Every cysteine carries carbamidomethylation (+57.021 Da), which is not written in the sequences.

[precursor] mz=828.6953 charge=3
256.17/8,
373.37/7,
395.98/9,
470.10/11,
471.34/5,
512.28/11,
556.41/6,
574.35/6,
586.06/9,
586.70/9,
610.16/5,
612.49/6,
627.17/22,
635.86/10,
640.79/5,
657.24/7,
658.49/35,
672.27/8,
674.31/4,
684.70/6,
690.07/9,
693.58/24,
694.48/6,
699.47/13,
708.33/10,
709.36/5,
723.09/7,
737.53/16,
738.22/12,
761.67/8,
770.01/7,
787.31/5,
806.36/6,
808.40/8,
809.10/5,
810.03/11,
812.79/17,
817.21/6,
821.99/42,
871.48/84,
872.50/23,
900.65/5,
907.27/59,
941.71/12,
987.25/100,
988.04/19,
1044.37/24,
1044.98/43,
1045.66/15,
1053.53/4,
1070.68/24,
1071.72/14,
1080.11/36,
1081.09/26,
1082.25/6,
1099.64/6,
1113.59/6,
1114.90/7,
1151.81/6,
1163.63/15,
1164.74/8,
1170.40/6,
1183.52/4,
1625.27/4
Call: GTS(+79.97)ADCAVAWDTVEELSAAVSHK [0.80]; else GT(+79.97)SADCAVAWDTVEELSAAVSHK [0.15]
Too few site-determining ions to place the modification firmly.
Precursor neutral mass: 2483.064 Da
Identified fragments (top candidate): y4 470.10, b5 512.28, b6-H3PO4 574.35, y6 612.49, y12-H2O^2 627.17, y12^2 635.86, b12^2 658.49, b6 672.27, y13-H2O^2 684.70, y13^2 693.58, y7 699.47, y22^3 810.03, y8 812.79, y15^2 821.99, y16^2 871.48, y17^2 907.27, y9 941.71, y18^2 987.25, y19^2 1044.98, y10 1070.68, y10 M+1 1071.72, y20^2 1080.11, b10 1099.64, y21-H3PO4^2 1114.90, y11-H2O 1151.81, y21^2 1163.63

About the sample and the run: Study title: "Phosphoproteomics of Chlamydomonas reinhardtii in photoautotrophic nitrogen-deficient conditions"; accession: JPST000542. The study asks which phosphorylation events depend on the kinase TAR1 in Chlamydomonas reinhardtii under photoautotrophic nitrogen-deficient conditions with air containing 5% CO2. Wild type, the tar1-1 mutant and a third line (C1, probably a complemented line) were sampled at 0, 0.5 and 6 h, with four replicates each, for phosphoproteomics. Conditions of this sample: organism: Chlamydomonas reinhardtii; material: cells; genotype: tar1-1 mutant; medium: photoautotrophic, nitrogen-deficient, air with 5% CO2. Peptides were produced with trypsin as the protease. Acquisition instrument: LTQ Orbitrap. Fragment masses are of low resolution, good to about 0.5 m/z.